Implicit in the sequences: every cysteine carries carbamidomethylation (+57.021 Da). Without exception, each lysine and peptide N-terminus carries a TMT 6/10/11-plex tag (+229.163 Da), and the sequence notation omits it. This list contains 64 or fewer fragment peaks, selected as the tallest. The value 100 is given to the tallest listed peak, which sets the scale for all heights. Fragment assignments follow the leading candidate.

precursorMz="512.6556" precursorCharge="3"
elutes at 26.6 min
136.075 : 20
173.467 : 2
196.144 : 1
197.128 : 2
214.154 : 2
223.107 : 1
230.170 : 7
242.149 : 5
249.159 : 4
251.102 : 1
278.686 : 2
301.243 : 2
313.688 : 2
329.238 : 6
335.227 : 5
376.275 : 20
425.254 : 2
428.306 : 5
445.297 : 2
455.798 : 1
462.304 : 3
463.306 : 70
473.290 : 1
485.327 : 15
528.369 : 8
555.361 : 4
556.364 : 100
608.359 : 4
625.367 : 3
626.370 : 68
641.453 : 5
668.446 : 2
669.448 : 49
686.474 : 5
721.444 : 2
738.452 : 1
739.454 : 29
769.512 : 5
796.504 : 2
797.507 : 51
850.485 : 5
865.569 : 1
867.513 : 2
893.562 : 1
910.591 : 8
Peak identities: Y immonium at 136.075 | internal-LQ-CO at 214.154 | internal-YS-CO at 223.107 | cleaved tag at 230.170 | internal-LQ at 242.149 | internal-YS at 251.102 | a1 at 301.243 | y3(2+) at 313.688 | b1 at 329.238 | y1 at 376.275 | y5-H2O(2+) at 425.254 | b2 at 428.306 | y2-H2O at 445.297 | y2 at 463.306 | b3 at 485.327 | a4 at 528.369 | b4 at 556.364 | y3-H2O at 608.359 | y3 at 626.370 | a5 at 641.453 | b5 at 669.448 | y4-H2O at 721.444 | y4 at 739.454 | a6 at 769.512 | b6 at 797.507 | y5-NH3 at 850.485 | y5 at 867.513 | b7-NH3 at 893.562 | b7 at 910.591
Peptide call: VVGALQLYSK
Reliability: very high, 99%
Lower-ranked matches: none
Modifications: only the fixed ones
Elemental formula: C66[13C]8H124N14[15N]2O18
Calculated mass: 1534.9489 Da
Bonds covered: 9 of 9
Source protein: Clathrin heavy chain (CTHT_0072960, G0SHQ1)
Position in protein: 182-191
Organism: Chaetomium thermophilum
Order not shown by the fragments: none

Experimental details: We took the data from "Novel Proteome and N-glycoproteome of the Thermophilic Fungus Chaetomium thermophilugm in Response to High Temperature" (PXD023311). organism=Thermochaetoides thermophila. The digesting enzyme was trypsin. Peptides were fragmented with HCD and the spectra were recorded on Q Exactive Plus.